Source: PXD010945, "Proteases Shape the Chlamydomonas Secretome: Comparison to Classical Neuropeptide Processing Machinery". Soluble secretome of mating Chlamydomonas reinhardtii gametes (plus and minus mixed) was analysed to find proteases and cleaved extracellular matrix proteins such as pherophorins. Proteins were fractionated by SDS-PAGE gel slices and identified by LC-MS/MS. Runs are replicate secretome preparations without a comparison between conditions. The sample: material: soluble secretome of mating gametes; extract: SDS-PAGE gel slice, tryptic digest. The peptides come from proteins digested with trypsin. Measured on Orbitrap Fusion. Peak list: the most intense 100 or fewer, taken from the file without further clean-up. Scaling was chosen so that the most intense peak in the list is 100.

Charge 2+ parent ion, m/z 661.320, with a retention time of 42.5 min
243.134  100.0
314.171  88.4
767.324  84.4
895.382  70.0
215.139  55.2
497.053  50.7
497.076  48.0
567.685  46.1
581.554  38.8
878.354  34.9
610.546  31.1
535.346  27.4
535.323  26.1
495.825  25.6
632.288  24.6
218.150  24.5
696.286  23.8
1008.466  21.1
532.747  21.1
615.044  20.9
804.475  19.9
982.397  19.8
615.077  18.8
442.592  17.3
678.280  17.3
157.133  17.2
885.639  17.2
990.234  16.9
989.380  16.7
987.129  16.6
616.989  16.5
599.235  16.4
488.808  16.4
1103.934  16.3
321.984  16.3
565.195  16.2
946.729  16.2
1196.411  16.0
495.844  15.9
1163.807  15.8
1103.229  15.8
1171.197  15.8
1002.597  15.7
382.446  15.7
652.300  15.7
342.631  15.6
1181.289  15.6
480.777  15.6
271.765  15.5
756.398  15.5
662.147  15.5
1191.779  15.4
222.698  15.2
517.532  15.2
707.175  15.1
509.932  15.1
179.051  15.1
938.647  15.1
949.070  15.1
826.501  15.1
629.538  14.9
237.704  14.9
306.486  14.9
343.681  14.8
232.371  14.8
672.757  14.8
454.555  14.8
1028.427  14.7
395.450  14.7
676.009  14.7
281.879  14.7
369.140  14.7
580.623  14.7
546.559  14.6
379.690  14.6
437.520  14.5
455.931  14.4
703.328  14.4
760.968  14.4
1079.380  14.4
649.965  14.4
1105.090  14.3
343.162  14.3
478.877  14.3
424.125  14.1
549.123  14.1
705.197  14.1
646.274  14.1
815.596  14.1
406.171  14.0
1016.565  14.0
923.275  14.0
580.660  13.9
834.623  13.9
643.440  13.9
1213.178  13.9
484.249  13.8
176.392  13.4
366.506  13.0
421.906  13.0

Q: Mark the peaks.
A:
ion	m/z
y2	218.150
y6	696.286
y7	767.324
y8	895.382
y9	1008.466
b2	243.134
b3	314.171
y6-CH4SO	632.288
y6-H2O	678.280
y7-CH4SO	703.328
y8-NH3	878.354
a2	215.139

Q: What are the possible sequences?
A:
1. LEALQASM(ox)EDAK (0.99)

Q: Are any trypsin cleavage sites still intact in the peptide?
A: No site was missed.

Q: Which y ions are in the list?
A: y2, y6, y7, y8 and y9.